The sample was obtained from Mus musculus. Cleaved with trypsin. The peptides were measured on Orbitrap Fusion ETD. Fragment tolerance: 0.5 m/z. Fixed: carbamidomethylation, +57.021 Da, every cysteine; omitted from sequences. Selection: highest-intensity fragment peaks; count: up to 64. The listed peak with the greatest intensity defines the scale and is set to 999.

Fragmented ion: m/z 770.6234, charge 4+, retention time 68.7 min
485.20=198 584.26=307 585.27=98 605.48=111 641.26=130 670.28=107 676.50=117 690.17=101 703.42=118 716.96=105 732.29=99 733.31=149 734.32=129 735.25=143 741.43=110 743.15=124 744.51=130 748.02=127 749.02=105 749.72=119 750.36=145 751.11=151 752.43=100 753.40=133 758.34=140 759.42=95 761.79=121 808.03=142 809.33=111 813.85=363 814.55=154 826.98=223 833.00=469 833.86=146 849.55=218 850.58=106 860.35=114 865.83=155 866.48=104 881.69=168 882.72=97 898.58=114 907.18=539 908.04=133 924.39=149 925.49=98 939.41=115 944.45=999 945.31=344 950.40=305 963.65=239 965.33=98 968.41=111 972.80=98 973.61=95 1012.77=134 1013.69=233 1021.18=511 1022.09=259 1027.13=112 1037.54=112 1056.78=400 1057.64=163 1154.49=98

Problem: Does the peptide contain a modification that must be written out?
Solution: None.

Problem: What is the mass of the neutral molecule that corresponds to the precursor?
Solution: 3078.464 Da, the result of (m/z minus 1.00728) times 4.

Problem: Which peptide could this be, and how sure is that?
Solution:
1. CAPGVVGPTEADIDFDIIRNDNDTFTVK (99%)

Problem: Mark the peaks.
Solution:
ion	m/z
b5	485.20
b6	584.26
b6 13C	585.27
b7	641.26
y21^3 or b16-H2O^2	813.85
y22^3	833.00
y14^2	849.55
y15^2	907.18
y8	939.41
y26^3 or b10-H2O	950.40
y16^2	963.65
b10	968.41
y17^2	1021.18
y18^2	1056.78
b12	1154.49

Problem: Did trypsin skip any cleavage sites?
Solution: 1 altogether: after R19.

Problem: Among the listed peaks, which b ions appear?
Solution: b5, b6, b7, b10 and b12.